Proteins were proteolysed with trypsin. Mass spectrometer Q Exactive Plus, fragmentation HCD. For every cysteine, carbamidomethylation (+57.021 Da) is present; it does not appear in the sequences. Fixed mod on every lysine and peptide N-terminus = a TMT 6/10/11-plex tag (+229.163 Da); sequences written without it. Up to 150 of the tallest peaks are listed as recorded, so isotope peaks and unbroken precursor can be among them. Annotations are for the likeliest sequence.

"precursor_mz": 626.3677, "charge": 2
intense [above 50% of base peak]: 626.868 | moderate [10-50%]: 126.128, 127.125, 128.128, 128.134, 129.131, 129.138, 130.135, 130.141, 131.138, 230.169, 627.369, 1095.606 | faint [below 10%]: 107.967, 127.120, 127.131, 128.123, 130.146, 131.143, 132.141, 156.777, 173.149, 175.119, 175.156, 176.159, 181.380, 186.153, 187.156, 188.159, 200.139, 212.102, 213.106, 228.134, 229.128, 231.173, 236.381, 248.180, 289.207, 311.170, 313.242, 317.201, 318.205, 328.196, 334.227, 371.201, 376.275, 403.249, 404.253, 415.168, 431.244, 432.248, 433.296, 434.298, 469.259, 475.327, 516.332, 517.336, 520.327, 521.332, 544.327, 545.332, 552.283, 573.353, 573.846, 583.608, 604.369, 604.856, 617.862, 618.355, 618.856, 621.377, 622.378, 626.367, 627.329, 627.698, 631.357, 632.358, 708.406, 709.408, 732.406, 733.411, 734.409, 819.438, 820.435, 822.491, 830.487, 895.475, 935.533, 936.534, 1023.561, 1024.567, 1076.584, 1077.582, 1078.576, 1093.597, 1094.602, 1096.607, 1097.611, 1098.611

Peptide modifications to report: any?
No, none to report.

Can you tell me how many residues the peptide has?
Length: 8 residues.

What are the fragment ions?
376.275 (y1) | 433.296 (y2) | 520.327 (y3) | 621.377 (y4) | 708.406 (y5) | 935.533 (y7) | 317.201 (b1) | 431.244 (b2) | 544.327 (b3) | 631.357 (b4) | 732.406 (b5) | 819.438 (b6) | 289.207 (a1) | 403.249 (a2) | 516.332 (a3) | 626.367 (precursor²⁺) | 230.169 (intact tag) | 126.128 (tag reporter) | 127.120 (tag reporter) | 127.125 (tag reporter) | 127.131 (tag reporter) | 128.123 (tag reporter) | 128.128 (tag reporter) | 128.134 (tag reporter) | 129.131 (tag reporter) | 129.138 (tag reporter) | 130.135 (tag reporter) | 130.141 (tag reporter) | 130.146 (tag reporter) | 131.138 (tag reporter) | 131.143 (tag reporter) | 132.141 (tag reporter M+1) | 231.173 (intact tag M+1) | 318.205 (b1 M+1) | 432.248 (b2 M+1) | 434.298 (y2 M+1) | 521.332 (y3 M+1) | 709.408 (y5 M+1)

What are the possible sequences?
SNLSTSGK, near certain

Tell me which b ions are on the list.
b1, b2, b3, b4, b5 and b6.